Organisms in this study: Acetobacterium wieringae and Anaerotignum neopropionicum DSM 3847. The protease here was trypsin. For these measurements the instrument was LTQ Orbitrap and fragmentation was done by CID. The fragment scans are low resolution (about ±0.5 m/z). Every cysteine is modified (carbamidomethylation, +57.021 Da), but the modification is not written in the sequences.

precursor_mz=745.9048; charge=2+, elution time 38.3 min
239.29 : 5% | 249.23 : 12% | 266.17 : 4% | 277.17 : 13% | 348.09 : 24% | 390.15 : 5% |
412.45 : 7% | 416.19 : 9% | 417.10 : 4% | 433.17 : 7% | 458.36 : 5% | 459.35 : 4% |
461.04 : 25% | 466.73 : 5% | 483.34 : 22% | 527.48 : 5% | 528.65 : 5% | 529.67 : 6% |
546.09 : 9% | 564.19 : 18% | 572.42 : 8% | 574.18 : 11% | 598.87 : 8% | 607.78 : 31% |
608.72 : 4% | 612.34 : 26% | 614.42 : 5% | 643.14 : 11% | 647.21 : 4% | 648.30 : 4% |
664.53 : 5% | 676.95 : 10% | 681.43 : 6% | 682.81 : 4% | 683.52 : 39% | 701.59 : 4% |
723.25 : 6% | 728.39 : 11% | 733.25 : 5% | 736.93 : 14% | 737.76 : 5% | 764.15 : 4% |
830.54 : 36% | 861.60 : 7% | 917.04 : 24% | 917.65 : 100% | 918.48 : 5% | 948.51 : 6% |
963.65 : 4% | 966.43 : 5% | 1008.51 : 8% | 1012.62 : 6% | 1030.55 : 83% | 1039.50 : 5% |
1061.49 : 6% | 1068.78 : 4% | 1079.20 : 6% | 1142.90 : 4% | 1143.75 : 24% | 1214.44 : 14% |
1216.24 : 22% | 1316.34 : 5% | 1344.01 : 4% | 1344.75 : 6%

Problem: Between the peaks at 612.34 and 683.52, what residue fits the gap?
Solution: Gap: 71.18 | Match: alanine (A) | Residue mass: 71.04

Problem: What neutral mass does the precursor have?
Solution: The value is 1489.795 Da, the product of (m/z − 1.00728) and 2.

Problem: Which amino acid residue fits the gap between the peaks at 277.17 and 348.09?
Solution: That is a gap of 70.92, so it matches alanine (A) (residue mass 71.04).

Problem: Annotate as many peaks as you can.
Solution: 249.23 [a2], 277.17 [b2], 348.09 [b3], 416.19 [y7 2+], 433.17 [a4], 461.04 [b4], 483.34 [y4], 572.42 [y10 2+], 574.18 [b5], 607.78 [y11 2+], 612.34 [y5], 683.52 [y6], 736.93 [precursor-H2O 2+], 830.54 [y7], 861.60 [b8-H2O], 917.65 [y8], 918.48 [y8 isotope], 1008.51 [b9], 1012.62 [y9-H2O], 1030.55 [y9], 1061.49 [b10-H2O], 1143.75 [y10], 1214.44 [y11], 1344.75 [b12]

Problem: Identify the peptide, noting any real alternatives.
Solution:
- YLALLSFAEAHQK [almost certain, 99%]

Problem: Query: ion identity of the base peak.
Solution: The m/z 917.65 peak is y8, meaning the last 8 residues (SFAEAHQK), charge 1+.

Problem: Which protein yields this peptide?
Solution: Molybdopterin molybdenumtransferase (LNN31_13030, A0ABY6HDZ1, Acetobacterium wieringae), residues 28 to 40 (not unique: other genes encoding it, 2).

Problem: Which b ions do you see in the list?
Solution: b2, b3, b4, b5, b9 and b12.